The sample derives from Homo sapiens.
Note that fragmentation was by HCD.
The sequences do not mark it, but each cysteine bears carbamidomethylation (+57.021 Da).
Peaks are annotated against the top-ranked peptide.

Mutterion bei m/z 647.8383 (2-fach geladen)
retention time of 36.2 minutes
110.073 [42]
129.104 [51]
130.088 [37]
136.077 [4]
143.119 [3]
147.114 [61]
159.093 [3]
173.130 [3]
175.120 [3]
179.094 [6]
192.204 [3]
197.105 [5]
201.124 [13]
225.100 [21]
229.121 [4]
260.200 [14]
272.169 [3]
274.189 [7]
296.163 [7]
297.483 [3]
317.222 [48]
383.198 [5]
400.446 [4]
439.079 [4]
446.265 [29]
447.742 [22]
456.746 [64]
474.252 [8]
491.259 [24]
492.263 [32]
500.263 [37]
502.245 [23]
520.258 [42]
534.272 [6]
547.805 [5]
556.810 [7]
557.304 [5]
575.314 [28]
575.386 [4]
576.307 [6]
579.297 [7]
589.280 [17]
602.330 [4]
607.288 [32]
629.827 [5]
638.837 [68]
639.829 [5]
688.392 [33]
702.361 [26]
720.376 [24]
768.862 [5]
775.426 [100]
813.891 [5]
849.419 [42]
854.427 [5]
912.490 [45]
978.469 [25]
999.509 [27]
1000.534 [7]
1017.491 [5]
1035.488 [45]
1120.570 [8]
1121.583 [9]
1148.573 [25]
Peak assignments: y7 (775.426); parent-H2O^2 (638.837); y8^2 (456.746); y1 (147.114); y1-H2O (129.104); y3 (317.222); y8 (912.490); b10 (1035.488); b8 (849.419); immonium H (110.073); b5 (520.258); y1-NH3 (130.088); y9^2 (500.263); y6 (688.392); b6 (607.288); a5 (492.263); y4 (446.265); y5 (575.314); y9 (999.509); b7-H2O (702.361); b9 (978.469); b11 (1148.573); b7 (720.376); y9-H2O^2 (491.259); b5-H2O (502.245); y8-H2O^2 (447.742); internal SH (225.100); b6-H2O (589.280); y2 (260.200); internal LS (201.124); a11+i (1121.583); a11 (1120.570); y10^2 (556.810); b3 (296.163); a6 (579.297); b4 (383.198); b10-H2O (1017.491); y5-H2O (557.304); internal SH-CO (197.105); y10-H2O^2 (547.805); internal LS-CO (173.130)
Ranked matches: {"(-17.03)-QALSHSIEEGLK": "99%"}
Calculated mass: 1293.6565 Da
Error: +4.3 ppm
Intensity explained: 92%
Taxon: Homo sapiens
Measured neutral mass: 1293.662 Da
Residues the ladder does not order: Q1-A2